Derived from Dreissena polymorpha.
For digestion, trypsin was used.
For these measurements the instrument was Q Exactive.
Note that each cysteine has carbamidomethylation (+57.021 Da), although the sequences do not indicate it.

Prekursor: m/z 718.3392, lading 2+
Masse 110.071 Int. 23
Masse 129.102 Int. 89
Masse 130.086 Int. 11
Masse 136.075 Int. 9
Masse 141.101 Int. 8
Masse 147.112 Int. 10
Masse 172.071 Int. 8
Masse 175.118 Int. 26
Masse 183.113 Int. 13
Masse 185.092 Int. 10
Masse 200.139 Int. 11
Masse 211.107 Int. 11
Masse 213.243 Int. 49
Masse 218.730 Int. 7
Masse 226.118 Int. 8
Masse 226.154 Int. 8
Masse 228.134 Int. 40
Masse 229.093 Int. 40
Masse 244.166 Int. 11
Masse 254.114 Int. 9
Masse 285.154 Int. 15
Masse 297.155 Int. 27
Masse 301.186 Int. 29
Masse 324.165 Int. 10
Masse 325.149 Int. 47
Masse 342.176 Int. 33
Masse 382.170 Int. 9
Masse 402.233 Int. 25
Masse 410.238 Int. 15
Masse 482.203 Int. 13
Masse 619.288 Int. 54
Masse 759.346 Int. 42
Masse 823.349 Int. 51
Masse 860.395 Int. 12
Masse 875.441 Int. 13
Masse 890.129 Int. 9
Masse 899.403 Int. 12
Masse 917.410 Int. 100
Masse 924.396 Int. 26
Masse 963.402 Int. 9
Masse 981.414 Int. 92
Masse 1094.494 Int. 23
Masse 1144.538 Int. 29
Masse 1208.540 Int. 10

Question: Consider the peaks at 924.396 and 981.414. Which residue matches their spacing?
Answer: The interval measures 57.018 and matches glycine (G), residue mass 57.021.

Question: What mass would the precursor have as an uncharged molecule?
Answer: The expression (m/z − 1.00728) × 2 evaluates to 1434.664 Da.

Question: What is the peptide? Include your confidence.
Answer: LNGGLGTGM[+15.9949]GCTGPK (confidence 99%)

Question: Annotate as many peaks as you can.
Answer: 147.112 y1, 244.166 y2, 301.186 y3, 402.233 y4, 619.288 y6, 823.349 y8, 924.396 y9, 981.414 y10, 1094.494 y11, 1208.540 y13, 228.134 b2, 285.154 b3, 342.176 b4, 129.102 y1-H2O, 130.086 y1-NH3, 226.154 y2-H2O, 759.346 y8-CH4SO, 860.395 y9-CH4SO, 917.410 y10-CH4SO, 963.402 y10-H2O, 482.203 y10-H2O^2, 1144.538 y13-CH4SO, 211.107 b2-NH3, 324.165 b4-H2O, 325.149 b4-NH3, 200.139 a2, 172.071 internal-NG, 229.093 internal-NGG

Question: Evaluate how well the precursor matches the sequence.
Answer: Computed m/z 718.3370, giving +3.0 ppm error.

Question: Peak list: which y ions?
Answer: y1, y2, y3, y4, y6, y8, y9, y10, y11 and y13.